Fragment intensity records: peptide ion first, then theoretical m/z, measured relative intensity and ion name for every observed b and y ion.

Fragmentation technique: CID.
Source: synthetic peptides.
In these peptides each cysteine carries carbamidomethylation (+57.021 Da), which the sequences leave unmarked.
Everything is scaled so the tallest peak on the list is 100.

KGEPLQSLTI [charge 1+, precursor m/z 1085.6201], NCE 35
• 315.166 1.82% [b3+]
• 346.234 0.15% [y3+]
• 412.219 2.94% [b4+]
• 433.266 0.40% [y4+]
• 525.303 21.45% [b5+]
• 561.324 3.78% [y5+]
• 653.362 32.50% [b6+]
• 674.408 0.84% [y6+]
• 740.394 21.33% [b7+]
• 771.461 52.20% [y7+]
• 853.478 100.00% [b8+]
• 900.504 3.63% [y8+]
• 954.525 71.19% [b9+]
• 957.525 7.04% [y9+]

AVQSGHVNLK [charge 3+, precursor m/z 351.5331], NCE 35
• 147.113 2.38% [y1+]
• 171.113 20.34% [b2+]
• 237.158 0.53% [y4++]
• 260.197 0.65% [y2+]
• 290.646 1.03% [b6++]
• 299.171 5.01% [b3+]
• 305.687 5.91% [y5++]
• 334.198 5.33% [y6++]
• 340.180 9.09% [b7++]
• 374.240 0.73% [y3+]
• 377.714 14.89% [y7++]
• 386.203 1.17% [b4+]
• 397.201 0.61% [b8++]
• 441.743 100.00% [y8++]
• 453.743 5.48% [b9++]
• 473.308 2.01% [y4+]
• 491.277 5.22% [y9++]
• 580.284 1.13% [b6+]
• 610.367 0.20% [y5+]
• 667.389 0.30% [y6+]
• 679.352 0.02% [b7+]
• 754.421 0.09% [y7+]

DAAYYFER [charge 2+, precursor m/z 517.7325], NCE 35
• 175.119 2.49% [y1+]
• 187.071 24.73% [b2+]
• 258.108 38.38% [b3+]
• 304.162 5.91% [y2+]
• 307.650 0.17% [y4++]
• 389.182 4.68% [y5++]
• 421.172 36.13% [b4+]
• 424.701 16.00% [y6++]
• 451.230 31.98% [y3+]
• 460.219 1.67% [y7++]
• 584.235 17.43% [b5+]
• 614.293 100.00% [y4+]
• 731.304 3.77% [b6+]
• 777.357 75.29% [y5+]
• 848.394 45.95% [y6+]
• 860.346 3.91% [b7+]
• 919.431 0.08% [y7+]